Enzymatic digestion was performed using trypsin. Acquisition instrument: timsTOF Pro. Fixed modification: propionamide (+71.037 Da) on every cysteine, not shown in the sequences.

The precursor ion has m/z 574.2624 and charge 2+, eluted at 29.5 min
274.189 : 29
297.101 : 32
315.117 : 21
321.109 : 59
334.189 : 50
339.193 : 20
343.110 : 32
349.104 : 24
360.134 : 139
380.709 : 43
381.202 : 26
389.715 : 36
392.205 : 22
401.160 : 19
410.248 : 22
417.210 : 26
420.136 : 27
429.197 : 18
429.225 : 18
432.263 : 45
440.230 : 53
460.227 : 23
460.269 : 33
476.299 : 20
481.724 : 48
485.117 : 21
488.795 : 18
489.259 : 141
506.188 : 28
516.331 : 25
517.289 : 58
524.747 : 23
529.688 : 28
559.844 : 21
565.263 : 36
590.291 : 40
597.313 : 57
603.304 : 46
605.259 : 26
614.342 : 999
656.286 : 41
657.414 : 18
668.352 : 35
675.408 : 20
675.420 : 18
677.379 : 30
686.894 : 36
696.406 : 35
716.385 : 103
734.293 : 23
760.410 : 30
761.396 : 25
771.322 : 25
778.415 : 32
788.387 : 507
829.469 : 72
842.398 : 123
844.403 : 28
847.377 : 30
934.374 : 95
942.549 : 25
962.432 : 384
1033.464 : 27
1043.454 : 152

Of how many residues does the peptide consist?
9 residues.

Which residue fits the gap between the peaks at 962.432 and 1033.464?
The step is 71.032; alanine (A) has residue mass 71.037 and matches it.

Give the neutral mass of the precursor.
1146.510 Da, calculated as (m/z − 1.00728) × 2.

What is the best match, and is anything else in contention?
NACCPGWVR [very high, 99%]

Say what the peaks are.
y2+ (274.189) | b3-NH3+ (343.110) | internal-CC (349.104) | b3+ (360.134) | internal-ACC (420.136) | internal-PGWV (440.230) | y3+ (460.269) | y7++ (481.724) | y4+ (517.289) | prec-H2O++ (565.263) | y5-NH3+ (597.313) | y5+ (614.342) | y6+ (788.387) | y7+ (962.432) | y8+ (1033.464)

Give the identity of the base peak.
mz=614.342; ion=y5+; description=the last 5 residues (PGWVR), charge 1+